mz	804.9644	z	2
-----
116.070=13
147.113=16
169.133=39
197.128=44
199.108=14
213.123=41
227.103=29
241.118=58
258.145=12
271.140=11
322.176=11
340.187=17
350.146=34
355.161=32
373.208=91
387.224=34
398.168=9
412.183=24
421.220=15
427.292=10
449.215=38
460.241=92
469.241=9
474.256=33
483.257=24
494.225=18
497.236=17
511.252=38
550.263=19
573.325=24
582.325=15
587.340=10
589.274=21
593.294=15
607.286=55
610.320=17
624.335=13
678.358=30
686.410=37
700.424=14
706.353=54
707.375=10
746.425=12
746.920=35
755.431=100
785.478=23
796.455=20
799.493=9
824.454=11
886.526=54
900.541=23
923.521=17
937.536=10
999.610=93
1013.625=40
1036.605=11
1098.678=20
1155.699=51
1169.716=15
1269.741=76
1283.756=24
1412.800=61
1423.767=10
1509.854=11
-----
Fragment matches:
- y1 +K, 147.113
- y3 +PE, 373.208
- y4 +S, 460.241
- y5 +I, 573.325
- y6 +L, 686.410
- y7 +V, 785.478
- y8 +T, 886.526
- y9 +L, 999.610
- y10 +V, 1098.678
- y11 +G, 1155.699
- y12 +N, 1269.741
- y13 +E(+14.02), 1412.800
- y14 +P, 1509.854
- y14^2+, 755.431
- b2 +VP, 197.128
- b3 +E(+14.02), 340.187
- b5 +NG, 511.252
- b6 +V, 610.320
- b8 +LT, 824.454
- b9 +V, 923.521
- b10 +L, 1036.605
- y2-H2O, 258.145
- y14-H2O^2+, 746.425
- y14-NH3^2+, 746.920
- b3-H2O, 322.176
- b5-NH3, 494.225
- b6-NH3, 593.294
- a2, 169.133
- a5, 483.257
- a6, 582.325
- p-NH3^2+, 796.455
- int. PE-CO, 199.108
- int. PE(+14.02)-CO, 213.123
- int. PE, 227.103
- int. PE(+14.02), 241.118
- int. NGV, 271.140
- int. PE(+14.02)N, 355.161
- int. PE(+14.02)NG, 412.183
- int. LTVL, 427.292
- int. PE(+14.02)NGVL, 624.335
Hits:
  VPE(+14.02)NGVLTVLISPEK [90%]
Elemental formula: C73H125N17O23 | Error: +0.5 ppm | Explained intensity: 71% | Precursor neutral mass: 1607.914 Da | Order taken from the database: P13-E14

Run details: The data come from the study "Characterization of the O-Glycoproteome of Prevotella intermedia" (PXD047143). Origin (species): Prevotella intermedia ATCC 25611 = DSM 20706. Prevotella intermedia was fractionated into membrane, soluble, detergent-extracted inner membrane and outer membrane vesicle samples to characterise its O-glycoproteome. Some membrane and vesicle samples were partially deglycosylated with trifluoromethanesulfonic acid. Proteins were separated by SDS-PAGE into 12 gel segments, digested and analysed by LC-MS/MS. Sample details: strain: ATCC 25611. Digestion was done with trypsin. Mass spectrometer used: Orbitrap Fusion Lumos.